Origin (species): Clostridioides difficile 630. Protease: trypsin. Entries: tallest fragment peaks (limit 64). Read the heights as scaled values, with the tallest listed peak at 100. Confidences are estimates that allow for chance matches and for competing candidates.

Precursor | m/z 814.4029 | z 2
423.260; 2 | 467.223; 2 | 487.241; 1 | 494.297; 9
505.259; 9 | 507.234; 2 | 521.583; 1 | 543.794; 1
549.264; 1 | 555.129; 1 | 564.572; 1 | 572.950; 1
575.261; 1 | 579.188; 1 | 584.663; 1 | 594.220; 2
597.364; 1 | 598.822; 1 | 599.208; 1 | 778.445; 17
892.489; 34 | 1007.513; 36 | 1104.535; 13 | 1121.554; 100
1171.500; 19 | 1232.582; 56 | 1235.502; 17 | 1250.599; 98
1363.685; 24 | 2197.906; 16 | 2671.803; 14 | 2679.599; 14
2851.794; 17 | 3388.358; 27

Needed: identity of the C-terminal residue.
Residue: lysine (K).

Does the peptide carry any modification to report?
No, none.

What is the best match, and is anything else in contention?
YTIENDNGNIALYK - confident

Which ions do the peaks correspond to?
- y3, 423.260
- y4, 494.297
- y7, 778.445
- y8, 892.489
- y9, 1007.513
- y10-NH3, 1104.535
- y10, 1121.554
- y11-H2O, 1232.582
- y11, 1250.599
- y12, 1363.685

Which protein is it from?
Bypass of forespore C C-terminal domain-containing protein (CD630_28080, Q183P2), residues 147 to 160.

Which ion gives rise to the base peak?
The peak at m/z 1121.554 is assigned to y10, which represents the last 10 residues (NDNGNIALYK), charge 1+.

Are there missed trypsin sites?
No, none.

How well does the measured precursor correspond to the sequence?
Theoretical m/z = 814.4018, thus error = +1.4 ppm.